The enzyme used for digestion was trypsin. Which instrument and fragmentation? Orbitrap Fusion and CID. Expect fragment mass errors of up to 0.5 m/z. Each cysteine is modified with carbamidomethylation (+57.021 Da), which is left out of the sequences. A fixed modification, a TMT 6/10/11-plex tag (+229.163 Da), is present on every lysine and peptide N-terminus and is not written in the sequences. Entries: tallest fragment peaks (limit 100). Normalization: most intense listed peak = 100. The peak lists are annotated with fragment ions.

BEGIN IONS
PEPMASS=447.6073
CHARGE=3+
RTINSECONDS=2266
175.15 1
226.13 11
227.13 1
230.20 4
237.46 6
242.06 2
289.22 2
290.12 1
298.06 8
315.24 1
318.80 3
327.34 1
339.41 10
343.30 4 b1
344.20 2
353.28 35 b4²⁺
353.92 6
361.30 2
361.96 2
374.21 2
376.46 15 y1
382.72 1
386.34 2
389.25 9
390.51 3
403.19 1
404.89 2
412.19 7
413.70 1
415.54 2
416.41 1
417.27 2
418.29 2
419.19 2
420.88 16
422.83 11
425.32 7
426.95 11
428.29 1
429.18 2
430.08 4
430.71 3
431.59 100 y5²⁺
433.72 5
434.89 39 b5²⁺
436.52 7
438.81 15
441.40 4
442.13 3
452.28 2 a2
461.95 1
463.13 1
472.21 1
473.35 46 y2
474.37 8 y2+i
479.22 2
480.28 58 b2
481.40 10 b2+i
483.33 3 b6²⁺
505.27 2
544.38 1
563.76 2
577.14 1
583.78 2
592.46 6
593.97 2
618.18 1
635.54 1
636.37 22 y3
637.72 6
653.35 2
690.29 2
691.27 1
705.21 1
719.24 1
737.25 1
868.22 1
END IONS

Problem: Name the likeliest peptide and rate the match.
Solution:
- IHPQYPK | 99%

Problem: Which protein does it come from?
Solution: Hexokinase HKDC1 (HKDC1, Q2TB90), residues 419 to 425.

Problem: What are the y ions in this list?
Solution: y1, y2, y3 and y5.

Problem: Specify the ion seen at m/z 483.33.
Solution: The peak at m/z 483.33 is assigned to b6²⁺, which represents the first 6 residues (IHPQYP), charge 2+.

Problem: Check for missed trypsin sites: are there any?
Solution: Count: 0.